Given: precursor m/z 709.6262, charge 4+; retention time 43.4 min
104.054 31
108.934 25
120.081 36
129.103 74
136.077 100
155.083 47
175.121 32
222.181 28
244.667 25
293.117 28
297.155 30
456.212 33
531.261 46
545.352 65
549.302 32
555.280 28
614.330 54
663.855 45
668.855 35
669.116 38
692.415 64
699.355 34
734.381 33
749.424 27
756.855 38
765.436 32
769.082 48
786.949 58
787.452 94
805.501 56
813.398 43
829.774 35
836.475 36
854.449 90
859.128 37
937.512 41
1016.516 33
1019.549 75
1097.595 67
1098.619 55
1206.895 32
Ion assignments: 175.121 = y1 +R; 545.352 = y4 +EKI; 692.415 = y5 +F; 805.501 = y6 +L; 1097.595 = y8 +YE; 549.302 = y8 2+; 854.449 = y14 2+; 1019.549 = y17 2+ +DSK; 769.082 = y20 3+ +PLG; 859.128 = y23 3+ +AQA; 668.855 = y24 4+ +P; 531.261 = b5; 699.355 = b14 2+; 756.855 = b15 2+ +D; 813.398 = b16 2+ +I; 293.117 = int(YE); 120.081 = F immonium; 136.077 = Y immonium
ID: YPAQAPLGDSKPDGDIIYELFEKIR [highly likely, 90%]
PTMs: none
Mass error: +9.4 ppm
Explained intensity: 50%
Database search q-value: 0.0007
Protein match: Formate dehydrogenase-N subunit alpha (fdnG, A0A4P6HN14)
Residues whose order the peaks leave open: A3-A5, P6-G8, D9-K11, P12-G14, Y18-E19, E22-I24

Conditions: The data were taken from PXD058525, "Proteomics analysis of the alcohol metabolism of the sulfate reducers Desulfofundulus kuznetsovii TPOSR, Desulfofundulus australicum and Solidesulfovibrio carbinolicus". Protease for the digest: trypsin. Data were collected with HCD fragmentation on Orbitrap Exploris 480.